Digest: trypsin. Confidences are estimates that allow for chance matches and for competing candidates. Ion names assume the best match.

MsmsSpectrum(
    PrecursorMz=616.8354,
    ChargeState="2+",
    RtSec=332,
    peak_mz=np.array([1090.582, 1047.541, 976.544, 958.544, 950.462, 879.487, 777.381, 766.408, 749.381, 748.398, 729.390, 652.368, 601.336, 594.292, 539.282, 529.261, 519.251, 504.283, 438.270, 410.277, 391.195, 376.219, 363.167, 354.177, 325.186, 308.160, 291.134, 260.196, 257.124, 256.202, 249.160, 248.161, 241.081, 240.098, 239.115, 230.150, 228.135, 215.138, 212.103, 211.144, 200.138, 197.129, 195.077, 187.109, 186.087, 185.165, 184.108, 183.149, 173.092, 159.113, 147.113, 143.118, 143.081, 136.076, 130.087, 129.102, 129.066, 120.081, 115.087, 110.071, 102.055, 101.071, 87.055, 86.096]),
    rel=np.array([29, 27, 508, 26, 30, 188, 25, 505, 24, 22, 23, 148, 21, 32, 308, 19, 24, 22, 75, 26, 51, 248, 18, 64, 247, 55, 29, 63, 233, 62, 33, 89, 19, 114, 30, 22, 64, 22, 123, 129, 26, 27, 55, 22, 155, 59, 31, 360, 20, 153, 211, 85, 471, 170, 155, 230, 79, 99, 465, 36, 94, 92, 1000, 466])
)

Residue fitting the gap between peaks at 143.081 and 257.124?
It works out to 114.043, which fits asparagine (N) (residue mass 114.043).

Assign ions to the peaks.
mz,ion
147.113,y1
248.161,y2
376.219,y4
539.282,y5
652.368,y6
766.408,y7
879.487,y8
976.544,y9
1090.582,y10
143.081,b2
257.124,b3
354.177,b4
129.102,y1-H2O
130.087,y1-NH3
230.150,y2-H2O
748.398,y7-H2O
749.381,y7-NH3
239.115,b3-H2O
240.098,b3-NH3
115.087,a2
101.071,int. GA-CO
129.066,int. GA
173.092,int. AT
183.149,int. PI-CO
184.108,int. NP-CO
186.087,int. AN
200.138,int. IN-CO
211.144,int. PI
212.103,int. NP
228.135,int. IN
325.186,int. NPI
391.195,int. NLY
438.270,int. PINL
504.283,int. INLY
601.336,int. PINLY
86.096,Imm-L/I
87.055,Imm-N
136.076,Imm-Y

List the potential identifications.
AANPINLYGATK
Est. probability: 0.99
Alternative assignments: none

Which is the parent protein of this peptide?
UDP-N-acetylglucosamine 4,6-dehydratase (inverting) (pseB, O25511, Helicobacter pylori), residues 134 to 145.

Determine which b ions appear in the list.
b2, b3 and b4.

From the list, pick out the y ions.
y1, y2, y4, y5, y6, y7, y8, y9 and y10.

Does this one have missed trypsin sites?
It has none.